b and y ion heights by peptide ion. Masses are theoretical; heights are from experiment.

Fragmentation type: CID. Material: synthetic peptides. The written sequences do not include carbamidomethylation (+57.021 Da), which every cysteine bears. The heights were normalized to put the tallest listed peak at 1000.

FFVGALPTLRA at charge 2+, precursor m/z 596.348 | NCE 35
246.1561:20 "y2+"
295.1441:310 "b2+"
359.2401:30 "y3+"
394.2125:110 "b3+"
449.2794:190 "y9++"
451.2340:40 "b4+"
460.2878:20 "y4+"
522.2711:190 "b5+"
522.8137:60 "y10++"
551.8240:100 "b10++"
557.3406:1000 "y5+"
635.3552:500 "b6+"
670.4246:320 "y6+"
741.4617:100 "y7+"
798.4832:530 "y8+"
833.4556:20 "b8+"
897.5516:410 "y9+"
946.5397:40 "b9+"

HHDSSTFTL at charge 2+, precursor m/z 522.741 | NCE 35
233.1496:130 "y2+"
275.1251:20 "b2+"
380.2180:30 "y3+"
390.1520:90 "b3+"
406.6697:60 "b7++"
457.1936:1000 "b8++"
477.1841:20 "b4+"
564.2161:10 "b5+"
665.2638:40 "b6+"
812.3322:300 "b7+"
913.3799:50 "b8+"

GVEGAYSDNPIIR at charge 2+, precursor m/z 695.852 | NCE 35
286.1397:40 "b3+"
288.2030:70 "y2+"
343.1612:20 "b4+"
401.2871:20 "y3+"
414.1983:250 "b5+"
489.2562:20 "y8++"
498.3398:460 "y4+"
553.2855:40 "y10++"
577.2617:360 "b6+"
612.3828:210 "y5+"
617.8068:470 "y11++"
664.2937:190 "b7+"
667.3409:30 "y12++"
727.4097:370 "y6+"
779.3206:120 "b8+"
814.4418:900 "y7+"
893.3635:200 "b9+"
977.5051:1000 "y8+"
990.4163:10 "b10+"
1048.5422:110 "y9+"
1103.5004:70 "b11+"
1105.5636:270 "y10+"
1216.5845:220 "b12+"
1234.6062:20 "y11+"

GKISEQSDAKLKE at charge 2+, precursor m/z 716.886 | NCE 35
276.1554:93 "y2+"
299.2078:47 "b3+"
352.2029:12 "y6++"
386.2398:23 "b4+"
389.2395:35 "y3+"
458.7222:12 "b9++"
459.7482:12 "y8++"
515.2824:23 "b5+"
522.7697:47 "b10++"
567.7855:23 "y10++"
579.3117:221 "b11++"
588.3715:256 "y5+"
624.3275:116 "y11++"
643.3409:1000 "b6+"
688.3750:174 "y12++"
703.3985:70 "y6+"
730.3730:47 "b7+"
790.4305:47 "y7+"
845.4000:140 "b8+"
916.4371:58 "b9+"
918.4891:70 "y8+"
1044.5320:128 "b10+"
1134.5637:186 "y10+"
1157.6161:174 "b11+"
1247.6478:35 "y11+"

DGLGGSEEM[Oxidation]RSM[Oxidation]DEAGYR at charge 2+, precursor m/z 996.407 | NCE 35
466.2408:87 "y4+"
595.2834:435 "y5+"
938.8936:1000 "y17++"
1282.5038:43 "b12+"
1397.5308:217 "b13+"

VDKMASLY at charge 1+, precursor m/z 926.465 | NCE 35
343.1976:30 "b3+"
474.2381:90 "b4+"
545.2752:180 "b5+"
584.2748:20 "y5+"
632.3073:170 "b6+"
712.3698:120 "y6+"
745.3913:1000 "b7+"
827.3968:10 "y7+"

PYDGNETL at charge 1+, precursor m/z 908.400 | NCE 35
261.1234:20 "b2+"
362.1922:20 "y3+"
376.1503:340 "b3+"
433.1718:140 "b4+"
476.2351:20 "y4+"
533.2566:30 "y5+"
547.2147:260 "b5+"
648.2835:260 "y6+"
676.2573:1000 "b6+"
777.3050:720 "b7+"
811.3469:140 "y7+"

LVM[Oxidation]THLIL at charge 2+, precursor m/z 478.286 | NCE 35
213.1598:138 "b2+"
245.1860:77 "y2+"
356.1965:231 "b6++"
360.1952:31 "b3+"
372.2097:31 "y6++"
412.7386:1000 "b7++"
421.7439:46 "y7++"
461.2428:31 "b4+"
495.3289:15 "y4+"
596.3766:62 "y5+"
598.3018:62 "b5+"
711.3858:492 "b6+"
743.4120:385 "y6+"
824.4698:754 "b7+"
842.4804:15 "y7+"

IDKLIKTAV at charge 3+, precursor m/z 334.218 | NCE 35
118.0863:40 "y1+"
229.1183:20 "b2+"
266.1787:20 "y5++"
292.1943:20 "b5++"
322.7207:40 "y6++"
357.2133:20 "b3+"
386.7682:100 "y7++"
418.2660:110 "y4+"
442.2842:120 "b8++"
444.2816:1000 "y8++"
470.2973:30 "b4+"
531.3501:40 "y5+"
583.3813:60 "b5+"
644.4341:20 "y6+"

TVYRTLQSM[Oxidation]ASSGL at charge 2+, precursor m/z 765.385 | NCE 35
276.1554:80 "y3+"
363.1874:120 "y4+"
364.1867:30 "b3+"
434.2245:170 "y5+"
520.2878:170 "b4+"
548.7764:40 "b9++"
581.2599:120 "y6+"
584.2950:220 "b10++"
621.3355:100 "b5+"
627.8110:210 "b11++"
665.3270:490 "y12++"
668.2920:720 "y7+"
671.3270:290 "b12++"
699.8377:300 "b13++"
714.8612:10 "y13++"
734.4196:450 "b6+"
796.3505:230 "y8+"
862.4781:1000 "b7+"
909.4346:50 "y9+"
949.5101:170 "b8+"
1010.4823:130 "y10+"
1096.5455:390 "b9+"
1166.5834:50 "y11+"
1167.5826:510 "b10+"
1254.6147:320 "b11+"
1329.6467:60 "y12+"
1341.6467:20 "b12+"

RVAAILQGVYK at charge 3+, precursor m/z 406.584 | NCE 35
147.1128:68 "y1+"
256.1768:81 "b2+"
297.6659:203 "y5++"
310.1761:108 "y2+"
312.7132:703 "b6++"
327.2139:27 "b3+"
354.2080:514 "y6++"
376.7425:459 "b7++"
398.2510:459 "b4+"
410.7500:14 "y7++"
454.7874:622 "b9++"
466.2660:811 "y4+"
511.3351:1000 "b5+"
536.3191:189 "b10++"
594.3246:771 "y5+"
624.4191:149 "b6+"
707.4086:284 "y6+"

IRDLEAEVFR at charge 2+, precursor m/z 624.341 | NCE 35
175.1190:30 "y1+"
270.1924:190 "b2+"
311.1714:10 "y5++"
322.1874:110 "y2+"
349.6952:10 "b6++"
385.2194:390 "b3+"
414.2165:20 "b7++"
421.2558:920 "y3+"
463.7507:30 "b8++"
498.3035:110 "b4+"
537.2849:20 "b9++"
550.2984:120 "y4+"
567.7988:140 "y9++"
627.3461:40 "b5+"
698.3832:140 "b6+"
750.3781:290 "y6+"
827.4258:1000 "b7+"
863.4622:620 "y7+"
926.4942:550 "b8+"
978.4891:980 "y8+"
1073.5626:440 "b9+"

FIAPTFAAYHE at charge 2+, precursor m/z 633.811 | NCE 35
261.1598:320 "b2+"
285.1194:20 "y2+"
332.1969:270 "b3+"
419.6901:10 "y7++"
448.1827:40 "y3+"
468.2165:220 "y8++"
503.7351:800 "y9++"
519.2198:70 "y4+"
530.2973:20 "b5+"
560.2847:120 "b10++"
590.2569:110 "y5+"
677.3657:60 "b6+"
737.3253:60 "y6+"
748.4028:50 "b7+"
819.4399:30 "b8+"
838.3730:50 "y7+"
935.4258:1000 "y8+"
982.5033:20 "b9+"
1006.4629:1000 "y9+"
1119.5470:60 "y10+"

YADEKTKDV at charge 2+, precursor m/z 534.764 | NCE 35
233.1132:150 "y2+"
235.1077:290 "b2+"
350.1347:250 "b3+"
354.6636:20 "b6++"
360.2003:70 "y6++"
361.2082:80 "y3+"
417.7138:430 "y7++"
418.7111:150 "b7++"
453.2324:370 "y8++"
462.2558:190 "y4+"
476.2245:1000 "b8++"
479.1772:140 "b4+"
590.3508:240 "y5+"
607.2722:70 "b5+"
708.3199:90 "b6+"
719.3934:320 "y6+"
834.4203:710 "y7+"
836.4149:270 "b7+"
905.4575:120 "y8+"
951.4418:30 "b8+"